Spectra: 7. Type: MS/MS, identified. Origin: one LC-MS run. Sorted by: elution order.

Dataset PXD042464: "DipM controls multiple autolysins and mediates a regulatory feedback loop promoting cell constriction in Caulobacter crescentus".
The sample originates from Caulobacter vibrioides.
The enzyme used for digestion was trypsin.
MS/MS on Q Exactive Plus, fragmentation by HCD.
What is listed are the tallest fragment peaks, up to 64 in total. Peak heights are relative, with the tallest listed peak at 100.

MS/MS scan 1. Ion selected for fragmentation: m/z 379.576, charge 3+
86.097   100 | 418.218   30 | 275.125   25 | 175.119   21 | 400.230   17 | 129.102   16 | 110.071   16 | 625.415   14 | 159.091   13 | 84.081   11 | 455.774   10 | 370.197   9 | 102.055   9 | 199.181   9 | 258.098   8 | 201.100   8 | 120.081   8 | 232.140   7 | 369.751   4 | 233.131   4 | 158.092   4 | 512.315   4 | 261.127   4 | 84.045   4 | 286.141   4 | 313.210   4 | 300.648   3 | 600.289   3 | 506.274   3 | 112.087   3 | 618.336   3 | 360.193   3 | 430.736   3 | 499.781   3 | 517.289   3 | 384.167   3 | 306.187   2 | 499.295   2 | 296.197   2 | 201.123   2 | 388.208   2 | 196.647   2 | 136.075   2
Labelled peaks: y5 625.42; y5^2+ 313.21; y6^2+ 369.75; y8^2+ 455.77; y1-H2O 129.10; a2 199.18; imm. K-NH3 84.08; imm. L/I 86.10; imm. R-NH3 112.09
First choice: LIGDLPKRPK
Est. probability: 90%
Mods: none | Elemental formula: C52H93N15O13 | Intensity explained: 42% | Protein: Carboxypeptidase Q (CCNA_02627, A0A0H3CB13) | Order taken from the database: G3-D4, P6-K10
Another precursor seems to contribute: HHIETVWGR, charge 3, m/z 378.86; its peaks: y1 175.12; y2 232.14; b2 275.13; b3 388.21; y3 418.22; y4 517.29; y5 618.34

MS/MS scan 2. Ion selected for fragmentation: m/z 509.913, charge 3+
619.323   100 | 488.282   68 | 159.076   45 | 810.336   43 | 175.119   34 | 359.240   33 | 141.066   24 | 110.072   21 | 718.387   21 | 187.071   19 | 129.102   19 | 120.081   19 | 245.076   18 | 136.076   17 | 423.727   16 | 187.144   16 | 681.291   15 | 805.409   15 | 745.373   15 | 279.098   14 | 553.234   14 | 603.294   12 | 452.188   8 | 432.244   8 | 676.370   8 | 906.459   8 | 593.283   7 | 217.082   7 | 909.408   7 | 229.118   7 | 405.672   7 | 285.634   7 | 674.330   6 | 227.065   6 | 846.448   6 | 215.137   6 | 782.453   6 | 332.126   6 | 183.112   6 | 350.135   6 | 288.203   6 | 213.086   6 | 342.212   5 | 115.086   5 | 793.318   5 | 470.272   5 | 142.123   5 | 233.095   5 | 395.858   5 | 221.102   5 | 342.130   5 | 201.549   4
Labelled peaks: y1 175.12; y2 288.20; y3 359.24; y4 488.28; y5 619.32; y6 718.39; b2 187.07; b4 452.19; b5 553.23; b6 681.29; b7 810.34; b7^2+ 405.67; b8 909.41; y3-NH3 342.21; y4-H2O 470.27; a2 159.08; int(EV) 229.12; int(MEA) 332.13; imm. H 110.07
First choice: DAQHTQEVMEALR
Est. probability: 99%
Mods: none | Elemental formula: C62H102N20O23S | Intensity explained: 59% | Protein: L-threonine dehydratase catabolic TdcB (CCNA_03750, A0A0H3CE74) | Order taken from the database: D1-A2, Q3-H4

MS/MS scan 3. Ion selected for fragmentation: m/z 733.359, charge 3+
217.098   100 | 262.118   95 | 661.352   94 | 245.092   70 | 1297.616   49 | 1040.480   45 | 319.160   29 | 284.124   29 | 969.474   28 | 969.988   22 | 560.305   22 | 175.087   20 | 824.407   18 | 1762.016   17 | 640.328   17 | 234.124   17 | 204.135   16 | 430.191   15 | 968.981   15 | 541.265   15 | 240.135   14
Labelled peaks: y2 204.14; y3 319.16; y5 560.31; y6 661.35; y7 824.41; y9 1040.48; y12 1297.62; y18^2+ 968.98; b2 262.12; y4-NH3 430.19; b2-NH3 245.09; a2 234.12; int(PAD) 284.12; int(PADEKV) 640.33; y18^2+ 13C 969.47
First choice: FNPADEKVASVDTYTLQDGK
Est. probability: 90%
Mods: none | Elemental formula: C96H148N24O35 | Intensity explained: 75% | Protein: Beta-barrel assembly machine (BAM) protein BamE (bamE, A0A0H3C826) | Order taken from the database: F1-N2, P3-V8, A9-V11, D12-T13, L16-Q17, G19-K20

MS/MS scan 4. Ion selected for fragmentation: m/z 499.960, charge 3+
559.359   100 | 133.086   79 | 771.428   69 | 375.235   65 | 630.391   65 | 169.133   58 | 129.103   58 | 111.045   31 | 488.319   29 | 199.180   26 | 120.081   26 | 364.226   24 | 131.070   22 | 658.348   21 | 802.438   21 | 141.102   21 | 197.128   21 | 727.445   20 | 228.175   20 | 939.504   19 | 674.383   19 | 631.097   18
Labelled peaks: y3 375.24; y4 488.32; y5 559.36; y6 630.39; y7 727.45; y7^2+ 364.23; b7 771.43; b9 939.50; b3-H2O^2+ 169.13
First choice: KILETEGPAALSLR
Est. probability: 90%
Mods: none | Elemental formula: C66H116N18O21 | Intensity explained: 54% | Protein: TetR-family transcriptional regulator (CCNA_02287, A0A0H3CA16) | Order taken from the database: K1-G7, S12-R14

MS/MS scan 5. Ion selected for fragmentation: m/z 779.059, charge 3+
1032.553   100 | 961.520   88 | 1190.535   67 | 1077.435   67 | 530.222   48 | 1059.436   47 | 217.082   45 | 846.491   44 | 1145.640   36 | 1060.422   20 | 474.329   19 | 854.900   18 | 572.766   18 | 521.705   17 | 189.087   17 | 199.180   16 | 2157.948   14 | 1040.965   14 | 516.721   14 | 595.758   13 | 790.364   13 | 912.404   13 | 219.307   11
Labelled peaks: y4 474.33; y8 846.49; y9 961.52; y10 1032.55; y11 1145.64; b2 217.08; b10 1077.44; b11 1190.54; b10-H2O 1059.44; b10-NH3 1060.42; b10-H2O^2+ 530.22; a2 189.09
First choice: SEETRDSNGTLLADGDTVTLIK
Est. probability: 90%
Mods: none | Elemental formula: C96H163N27O40 | Intensity explained: 79% | Protein: Alkylphosphonate utilization operon protein PhnA (CCNA_03100, A0A0H3CBE6) | Order taken from the database: S1-E2, E3-T10, G15-V18, T19-K22

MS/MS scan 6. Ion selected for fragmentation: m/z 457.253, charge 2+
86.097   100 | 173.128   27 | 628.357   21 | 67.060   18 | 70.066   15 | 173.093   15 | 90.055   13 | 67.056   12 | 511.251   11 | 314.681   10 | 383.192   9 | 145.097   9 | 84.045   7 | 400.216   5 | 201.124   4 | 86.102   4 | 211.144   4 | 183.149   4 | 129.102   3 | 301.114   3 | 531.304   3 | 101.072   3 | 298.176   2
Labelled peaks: y1 90.06; b2 201.12; b3 298.18; a2 173.13; int(LP-CO) 183.15; int(LP) 211.14; int(GDQ) 301.11; int(PIGD) 383.19; int(PIGDQ) 511.25; imm. P 70.07; imm. Q-NH3 84.05; imm. L/I 86.10; imm. Q 101.07
First choice: SLPIGDQLA
Est. probability: 90%
Mods: none | Elemental formula: C40H68N10O14 | Intensity explained: 67% | Protein: Membrane-bound aldehyde dehydrogenase, large subunit (CCNA_02352, A0A0H3CA84) | Order taken from the database: S1-L2, I4-L8

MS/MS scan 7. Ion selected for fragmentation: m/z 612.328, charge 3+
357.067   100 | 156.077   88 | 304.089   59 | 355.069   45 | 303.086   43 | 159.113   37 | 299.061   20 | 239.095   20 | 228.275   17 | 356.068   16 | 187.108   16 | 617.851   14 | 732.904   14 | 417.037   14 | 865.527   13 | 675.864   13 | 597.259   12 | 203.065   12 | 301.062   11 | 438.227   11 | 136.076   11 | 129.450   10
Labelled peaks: y1 156.08; y5 597.26; y11^2+ 617.85; b2 187.11; b14^2+ 732.90; a2 159.11
First choice: VSDALDGLVVRLPESQH
Est. probability: 90%
Mods: none | Elemental formula: C79H131N23O27 | Intensity explained: 30% | Protein: 2Fe-2S ferredoxin (fdxB, P37098) | Order taken from the database: V1-S2, D3-D6, G7-L12, P13-E14, S15-Q16